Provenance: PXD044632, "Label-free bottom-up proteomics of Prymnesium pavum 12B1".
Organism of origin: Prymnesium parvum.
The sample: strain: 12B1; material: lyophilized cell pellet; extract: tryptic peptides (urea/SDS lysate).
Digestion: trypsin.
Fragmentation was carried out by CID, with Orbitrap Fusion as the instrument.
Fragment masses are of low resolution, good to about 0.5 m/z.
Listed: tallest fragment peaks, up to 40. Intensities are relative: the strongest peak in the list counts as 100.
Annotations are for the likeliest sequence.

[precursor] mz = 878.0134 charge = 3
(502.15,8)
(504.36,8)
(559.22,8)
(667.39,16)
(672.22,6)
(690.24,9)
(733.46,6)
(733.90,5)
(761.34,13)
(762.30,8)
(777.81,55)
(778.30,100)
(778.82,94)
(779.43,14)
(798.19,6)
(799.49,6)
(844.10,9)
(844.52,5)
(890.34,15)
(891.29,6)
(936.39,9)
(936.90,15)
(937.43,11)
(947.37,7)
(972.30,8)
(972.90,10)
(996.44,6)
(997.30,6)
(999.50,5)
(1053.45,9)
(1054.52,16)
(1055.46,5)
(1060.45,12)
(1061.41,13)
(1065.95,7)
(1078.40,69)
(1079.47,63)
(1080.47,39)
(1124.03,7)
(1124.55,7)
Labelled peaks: {"504.36": "y4", "667.39": "y5 +Y", "996.44": "y8 +PTM", "1053.45": "y9 +G", "778.30": "y13²⁺", "936.39": "y16²⁺ +EGM", "972.30": "y17²⁺ +A", "559.22": "b6", "690.24": "b7 +M", "761.34": "b8 +A", "890.34": "b9 +E", "947.37": "b10 +G", "1078.40": "b11 +M", "672.22": "b7-H2O", "1060.45": "b11-H2O", "762.30": "b8 13C", "891.29": "b9 13C"}
Ranked matches:
#1 ASPMGDMAEGMPDC(+57.02)EGPTMYDLEK - 99%
Molecular formula: C107H166N26O41S5 | Monoisotopic mass: 2631.0307 Da | Mass error: -4.7 ppm | Explained intensity: 43% | Cleavages seen: 10 of 23 | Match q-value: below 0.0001 | From protein: Uncharacterized protein (AB1Y20_000961, A0AB34KAM7) | Species: Prymnesium parvum | Precursor neutral mass: 2631.018 Da | Order not fixed by the main ion series: A1-D6, P12-E15, P17-M19, D21-K24